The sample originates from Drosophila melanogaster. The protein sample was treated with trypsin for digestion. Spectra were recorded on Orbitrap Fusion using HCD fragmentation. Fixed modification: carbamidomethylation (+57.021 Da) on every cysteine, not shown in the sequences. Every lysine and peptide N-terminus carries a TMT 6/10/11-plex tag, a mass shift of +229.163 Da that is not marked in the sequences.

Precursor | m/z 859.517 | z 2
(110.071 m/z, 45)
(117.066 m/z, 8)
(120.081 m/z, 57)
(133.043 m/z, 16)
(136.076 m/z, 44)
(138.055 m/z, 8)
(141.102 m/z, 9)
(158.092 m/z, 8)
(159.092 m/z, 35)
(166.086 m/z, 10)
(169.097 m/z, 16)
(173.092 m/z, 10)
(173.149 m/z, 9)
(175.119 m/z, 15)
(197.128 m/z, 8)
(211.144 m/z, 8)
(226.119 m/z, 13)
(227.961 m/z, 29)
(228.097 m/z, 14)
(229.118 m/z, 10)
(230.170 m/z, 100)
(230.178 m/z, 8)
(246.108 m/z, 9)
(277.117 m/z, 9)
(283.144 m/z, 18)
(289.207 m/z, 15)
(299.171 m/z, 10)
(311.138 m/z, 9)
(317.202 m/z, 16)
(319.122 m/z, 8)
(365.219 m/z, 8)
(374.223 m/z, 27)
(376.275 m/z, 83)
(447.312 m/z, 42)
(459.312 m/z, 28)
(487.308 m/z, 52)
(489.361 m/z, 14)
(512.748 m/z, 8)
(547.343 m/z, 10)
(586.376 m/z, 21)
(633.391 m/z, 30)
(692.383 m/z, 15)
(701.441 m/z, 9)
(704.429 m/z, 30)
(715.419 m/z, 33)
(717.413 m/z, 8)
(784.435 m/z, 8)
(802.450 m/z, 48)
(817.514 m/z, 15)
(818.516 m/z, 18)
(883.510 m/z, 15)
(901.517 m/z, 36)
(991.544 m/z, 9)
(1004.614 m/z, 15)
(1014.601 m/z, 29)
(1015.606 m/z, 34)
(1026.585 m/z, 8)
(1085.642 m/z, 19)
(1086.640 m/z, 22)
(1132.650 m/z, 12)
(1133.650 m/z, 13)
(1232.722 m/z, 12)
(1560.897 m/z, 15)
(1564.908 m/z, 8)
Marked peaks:
- 376.275: y1+
- 447.312: y2+
- 633.391: y3+
- 704.429: y4+
- 817.514: y5+
- 1132.650: y8+
- 317.202: b1+
- 374.223: b2+
- 487.308: b3+
- 586.376: b4+
- 715.419: b5+
- 802.450: b6+
- 901.517: b7+
- 1014.601: b8+
- 1085.642: b9+
- 784.435: b6-H2O+
- 883.510: b7-H2O+
- 289.207: a1+
- 459.312: a3+
- 229.118: internal VE
- 159.092: imm(W)
- 230.170: cleaved tag
- 1015.606: b8+ M+1
- 1086.640: b9+ M+1
- 1133.650: y8+ M+1
Peptide: SGIVESVLAWAK (0.99)
Mods: only the fixed ones
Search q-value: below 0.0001
Source protein: DNA topoisomerase 2 (Top2, P15348)
Organism: Drosophila melanogaster